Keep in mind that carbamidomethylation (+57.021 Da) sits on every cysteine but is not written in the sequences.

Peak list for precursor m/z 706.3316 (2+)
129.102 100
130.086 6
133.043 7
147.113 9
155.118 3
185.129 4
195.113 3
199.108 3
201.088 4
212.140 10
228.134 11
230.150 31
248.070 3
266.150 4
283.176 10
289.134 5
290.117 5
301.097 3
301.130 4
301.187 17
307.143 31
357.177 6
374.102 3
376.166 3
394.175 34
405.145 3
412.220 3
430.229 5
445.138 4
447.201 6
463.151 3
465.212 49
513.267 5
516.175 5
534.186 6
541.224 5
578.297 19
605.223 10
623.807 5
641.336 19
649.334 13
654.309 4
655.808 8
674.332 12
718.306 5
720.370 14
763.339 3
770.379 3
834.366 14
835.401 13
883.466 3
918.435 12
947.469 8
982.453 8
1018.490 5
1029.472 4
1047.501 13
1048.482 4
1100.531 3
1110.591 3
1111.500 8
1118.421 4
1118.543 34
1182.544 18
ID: TKAEM[Oxidation]DAAIASCK, 99%
Chemical formula: C56H98N16O22S2
Calculated mass: 1410.6483 Da
Precursor error: +0.2 ppm
Matched intensity: 69%
Taxon: Homo sapiens
Measured neutral mass: 1410.649 Da
Order taken from the database: none
Fragment annotation:
129.102 100 y1-H2O
130.086 6 y1-NH3
133.043 7 Imm-C(cam)
147.113 9 y1
155.118 3 ?
185.129 4 AI internal
195.113 3 ?
199.108 3 ?
201.088 4 AE internal
212.140 10 b2-H2O
228.134 11 ?
230.150 31 b2
248.070 3 SC internal
266.150 4 ?
283.176 10 b3-H2O
289.134 5 y2-H2O
290.117 5 y2-NH3
301.097 3 ?
301.130 4 ?
301.187 17 b3
307.143 31 y2
357.177 6 ?
374.102 3 ?
376.166 3 y3-H2O
394.175 34 y3
405.145 3 M[Oxidation]DAA internal
412.220 3 b4-H2O
430.229 5 b4
445.138 4 ?
447.201 6 y4-H2O
463.151 3 AEM[Oxidation]D internal
465.212 49 y4
513.267 5 b5-CH4SO
516.175 5 ?
534.186 6 ?
541.224 5 ?
578.297 19 y5
605.223 10 ?
623.807 5 y12-CH4SO^2
641.336 19 ?
649.334 13 y6
654.309 4 ?
655.808 8 y12^2
674.332 12 precursor-CH4SO^2
718.306 5 ?
720.370 14 y7
763.339 3 ?
770.379 3 ?
834.366 14 b8
835.401 13 y8
883.466 3 ?
918.435 12 y9-CH4SO
947.469 8 ?
982.453 8 ?
1018.490 5 b10
1029.472 4 ?
1047.501 13 ?
1048.482 4 ?
1100.531 3 ?
1110.591 3 ?
1111.500 8 ?
1118.421 4 ?
1118.543 34 ?
1182.544 18 ?

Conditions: The sample derives from Homo sapiens. Conditions of this sample: clinical group: histologically normal; time: fetal; material: gut; extract: basic reversed-phase peptide fractionation; method: basic reversed-phase fractionation, LTQ Orbitrap Elite; fraction: 21. Fragment ions were generated by HCD.